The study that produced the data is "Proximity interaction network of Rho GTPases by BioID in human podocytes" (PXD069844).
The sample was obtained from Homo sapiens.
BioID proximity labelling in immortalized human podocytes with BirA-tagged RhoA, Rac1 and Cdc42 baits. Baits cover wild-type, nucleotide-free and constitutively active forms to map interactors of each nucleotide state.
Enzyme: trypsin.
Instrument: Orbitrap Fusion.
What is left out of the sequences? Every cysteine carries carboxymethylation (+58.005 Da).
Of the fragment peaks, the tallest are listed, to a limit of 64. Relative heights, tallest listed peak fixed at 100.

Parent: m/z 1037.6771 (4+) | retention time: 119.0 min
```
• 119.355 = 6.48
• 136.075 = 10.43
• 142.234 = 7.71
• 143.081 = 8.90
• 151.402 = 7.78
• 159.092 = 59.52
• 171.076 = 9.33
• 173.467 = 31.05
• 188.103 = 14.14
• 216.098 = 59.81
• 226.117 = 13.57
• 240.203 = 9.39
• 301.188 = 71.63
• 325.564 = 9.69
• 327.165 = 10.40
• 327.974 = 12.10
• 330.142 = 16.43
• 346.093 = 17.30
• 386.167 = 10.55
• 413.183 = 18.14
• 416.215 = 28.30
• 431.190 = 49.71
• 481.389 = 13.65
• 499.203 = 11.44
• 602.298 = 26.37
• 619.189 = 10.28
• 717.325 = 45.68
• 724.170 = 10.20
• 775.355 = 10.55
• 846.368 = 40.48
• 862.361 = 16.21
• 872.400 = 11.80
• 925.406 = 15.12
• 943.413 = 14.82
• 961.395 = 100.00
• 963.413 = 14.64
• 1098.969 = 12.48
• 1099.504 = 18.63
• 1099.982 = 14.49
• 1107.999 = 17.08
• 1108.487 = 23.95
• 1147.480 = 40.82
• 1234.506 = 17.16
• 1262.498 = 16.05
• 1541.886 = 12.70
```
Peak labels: 301.188: y3 +GPK, 416.215: y4 +D, 602.298: y5 +W, 717.325: y6 +D, 846.368: y7 +E, 961.395: y8 +D, 1147.480: y9 +W, 1262.498: y10 +D, 216.098: b2 +NT, 330.142: b3 +N, 431.190: b4 +T, 1107.999: b20^2+, 413.183: b4-H2O, 925.406: b17-NH3^2+, 1098.969: b20-H2O^2+, 188.103: a2, 327.165: internal GPAT, 346.093: internal DDD, 136.075: imm(Y), 159.092: imm(W)
Hits:
- NTNTPNNWDTAFGHPQAYQGPATGDDDDWDEDWDGPK (very likely)
Mass error: -0.2 ppm
Share of listed intensity explained: 67%
Bonds covered: 12 of 36
Organism: Homo sapiens
Neutral mass: 4146.679 Da